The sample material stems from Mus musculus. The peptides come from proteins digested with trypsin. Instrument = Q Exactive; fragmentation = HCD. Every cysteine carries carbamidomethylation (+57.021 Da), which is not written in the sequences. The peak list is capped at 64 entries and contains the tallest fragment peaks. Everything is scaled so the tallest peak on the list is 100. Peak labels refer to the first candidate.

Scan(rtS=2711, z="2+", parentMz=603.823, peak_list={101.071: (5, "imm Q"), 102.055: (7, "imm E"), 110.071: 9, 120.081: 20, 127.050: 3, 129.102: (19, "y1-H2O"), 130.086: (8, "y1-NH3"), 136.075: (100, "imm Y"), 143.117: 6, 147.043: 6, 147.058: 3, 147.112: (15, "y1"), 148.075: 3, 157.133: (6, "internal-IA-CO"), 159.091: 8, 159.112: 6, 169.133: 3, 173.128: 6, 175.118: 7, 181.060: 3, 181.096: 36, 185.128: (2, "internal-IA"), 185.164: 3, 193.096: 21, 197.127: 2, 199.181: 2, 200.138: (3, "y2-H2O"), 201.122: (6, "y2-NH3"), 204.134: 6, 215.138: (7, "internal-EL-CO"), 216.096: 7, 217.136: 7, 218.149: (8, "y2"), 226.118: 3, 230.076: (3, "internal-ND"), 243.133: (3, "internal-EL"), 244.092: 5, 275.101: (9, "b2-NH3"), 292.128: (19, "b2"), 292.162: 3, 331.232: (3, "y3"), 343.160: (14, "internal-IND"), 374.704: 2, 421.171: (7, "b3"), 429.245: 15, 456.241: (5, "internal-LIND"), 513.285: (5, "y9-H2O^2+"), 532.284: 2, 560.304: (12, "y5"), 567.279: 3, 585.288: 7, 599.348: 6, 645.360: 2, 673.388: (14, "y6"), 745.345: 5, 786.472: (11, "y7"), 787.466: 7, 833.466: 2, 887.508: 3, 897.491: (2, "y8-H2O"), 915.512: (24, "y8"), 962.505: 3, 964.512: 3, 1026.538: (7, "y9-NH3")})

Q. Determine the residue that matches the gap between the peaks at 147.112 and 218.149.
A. The difference is 71.037, which corresponds to alanine (A), residue mass 71.037.

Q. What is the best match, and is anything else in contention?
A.
  YQELINDIAK | almost certain

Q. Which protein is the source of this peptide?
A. Ras GTPase-activating-like protein IQGAP1 (Iqgap1, Q9JKF1), residues 1478 to 1487.